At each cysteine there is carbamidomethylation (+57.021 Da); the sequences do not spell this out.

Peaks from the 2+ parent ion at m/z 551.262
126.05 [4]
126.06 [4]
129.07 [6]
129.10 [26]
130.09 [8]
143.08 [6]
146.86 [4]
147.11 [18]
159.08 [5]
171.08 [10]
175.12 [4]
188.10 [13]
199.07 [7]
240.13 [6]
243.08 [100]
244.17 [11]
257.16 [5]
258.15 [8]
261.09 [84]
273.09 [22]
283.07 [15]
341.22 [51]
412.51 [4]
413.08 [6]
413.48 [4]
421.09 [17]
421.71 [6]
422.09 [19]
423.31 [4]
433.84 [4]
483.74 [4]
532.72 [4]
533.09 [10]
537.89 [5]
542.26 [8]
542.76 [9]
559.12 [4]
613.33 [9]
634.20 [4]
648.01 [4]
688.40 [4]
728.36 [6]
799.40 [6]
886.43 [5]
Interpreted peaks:
m/z 147.11: y1 +K
m/z 244.17: y2 +P
m/z 341.22: y3 +P
m/z 613.33: y6 +GSQ
m/z 728.36: y7 +D
m/z 799.40: y8 +A
m/z 886.43: y9 +S
m/z 129.10: y1-18
m/z 130.09: y1-17
m/z 199.07: b2-17
m/z 188.10: a2
m/z 542.26: p-18^2
m/z 542.76: p-18^2 iso1
Candidate: QSSADGSQPPK (prob. 99%)
Molecular formula: C44H72N14O19; Calculated mass: 1100.5098 Da; Cleavages seen: 7 of 10; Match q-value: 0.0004; Source protein: Retinoblastoma-binding protein 5 (RBBP5, Q15291); Protein positions: 439-449; Taxon: Homo sapiens; Measured neutral mass: 1100.509 Da; Residues whose order the peaks leave open: Q1-S2, G6-Q8

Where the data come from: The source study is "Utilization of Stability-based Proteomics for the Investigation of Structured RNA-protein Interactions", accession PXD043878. The sample comes from Homo sapiens. The protease used was trypsin. These are HCD spectra acquired on Orbitrap Exploris 480.